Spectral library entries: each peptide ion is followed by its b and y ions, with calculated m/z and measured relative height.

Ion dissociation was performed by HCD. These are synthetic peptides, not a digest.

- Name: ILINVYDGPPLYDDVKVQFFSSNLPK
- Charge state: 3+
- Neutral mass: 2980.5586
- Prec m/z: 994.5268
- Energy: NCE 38
{147.113, 13} (y1),{227.175, 100} (b2),{244.166, 80} (y2),{340.259, 11} (b3),{357.250, 9} (y3),
{454.302, 9} (b4),{553.371, 6} (b5),{558.325, 6} (y5),{645.357, 8} (y6),{647.861, 1} (y11 2+),
{792.425, 6} (y7),{939.493, 7} (y8),{950.496, 1} (y16 2+),{999.023, 1} (y17 2+),{1047.549, 4} (y18 2+),
{1067.552, 7} (y9),{1076.060, 2} (y19 2+),{1133.573, 1} (y20 2+),{1166.620, 7} (y10),{1212.628, 1} (b21 2+),
{1294.715, 5} (y11),{1393.784, 4} (y12),{1508.811, 3} (y13),{1623.838, 3} (y14),{1786.901, 2} (y15),
{1997.038, 1} (y17)
$$$$

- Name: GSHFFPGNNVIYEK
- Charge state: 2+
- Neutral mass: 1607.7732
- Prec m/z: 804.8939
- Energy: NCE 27
{147.113, 5} (y1),{276.155, 6} (y2),{282.120, 42} (b3),{429.188, 50} (b4),{439.219, 18} (y3),
{479.712, 3} (b9 2+),{517.269, 2} (y9 2+),{529.246, 7} (b10 2+),{552.303, 8} (y4),{576.257, 49} (b5),
{585.788, 3} (b11 2+),{590.803, 1} (y10 2+),{651.371, 1} (y5),{667.320, 1} (b12 2+),{673.309, 2} (b6),
{730.331, 1} (b7),{732.867, 24} (y12 2+),{765.414, 2} (y6),{776.383, 3} (y13 2+),{844.374, 2} (b8),
{879.457, 2} (y7),{936.479, 5} (y8),{958.417, 3} (b9),{1033.531, 100} (y9),{1057.485, 8} (b10),
{1170.569, 11} (b11),{1180.600, 47} (y10),{1327.668, 21} (y11),{1333.632, 3} (b12),{1462.675, 3} (b13)
$$$$

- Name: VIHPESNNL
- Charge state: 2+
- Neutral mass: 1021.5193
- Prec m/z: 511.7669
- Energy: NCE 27
{132.102, 35} (y1),{213.160, 8} (b2),{246.145, 15} (y2),{332.177, 4} (b6 2+),{350.219, 75} (b3),
{389.198, 11} (b7 2+),{446.220, 16} (b8 2+),{447.220, 12} (y4),{576.314, 24} (b5),{663.346, 16} (b6),
{673.315, 4} (y6),{777.389, 77} (b7),{891.432, 100} (b8)
$$$$

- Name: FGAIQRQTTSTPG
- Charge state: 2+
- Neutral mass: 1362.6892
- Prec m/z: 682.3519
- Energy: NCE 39
{173.092, 100} (y2),{205.097, 20} (b2),{274.140, 5} (y3),{276.134, 16} (b3),{337.193, 1} (b6 2+),
{389.218, 2} (b4),{401.222, 1} (b7 2+),{451.746, 1} (b8 2+),{462.219, 1} (y5),{517.277, 1} (b5),
{563.267, 1} (y6),{673.378, 5} (b6),{801.437, 2} (b7),{847.427, 1} (y8),{902.484, 2} (b8),
{1003.532, 2} (b9),{1088.569, 1} (y10),{1090.564, 2} (b10),{1159.607, 1} (y11),{1191.612, 3} (b11),
{1216.628, 1} (y12)
$$$$

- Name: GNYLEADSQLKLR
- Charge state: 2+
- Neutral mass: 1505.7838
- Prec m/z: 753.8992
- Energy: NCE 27
{172.072, 18} (b2),{175.119, 12} (y1),{288.203, 14} (y2),{335.135, 79} (b3),{416.298, 11} (y3),
{448.219, 19} (b4),{465.772, 5} (y8 2+),{529.382, 7} (y4),{530.293, 13} (y9 2+),{577.262, 11} (b5),
{586.835, 32} (y10 2+),{648.299, 5} (b6),{657.441, 6} (y5),{668.367, 42} (y11 2+),{725.388, 9} (y12 2+),
{744.473, 33} (y6),{763.326, 4} (b7),{850.358, 1} (b8),{859.500, 41} (y7),{930.537, 77} (y8),
{1059.579, 100} (y9),{1091.500, 4} (b10),{1172.663, 33} (y10),{1332.679, 7} (b12),{1335.727, 4} (y11)
$$$$

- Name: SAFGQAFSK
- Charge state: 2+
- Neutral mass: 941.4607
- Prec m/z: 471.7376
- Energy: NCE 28
{147.113, 9} (y1),{159.076, 38} (b2),{234.145, 11} (y2),{290.658, 2} (y5 2+),{306.145, 4} (b3),
{363.166, 1} (b4),{381.213, 13} (y3),{392.703, 36} (y7 2+),{452.250, 18} (y4),{491.225, 3} (b5),
{580.309, 14} (y5),{637.330, 96} (y6),{784.399, 100} (y7),{855.436, 5} (y8)
$$$$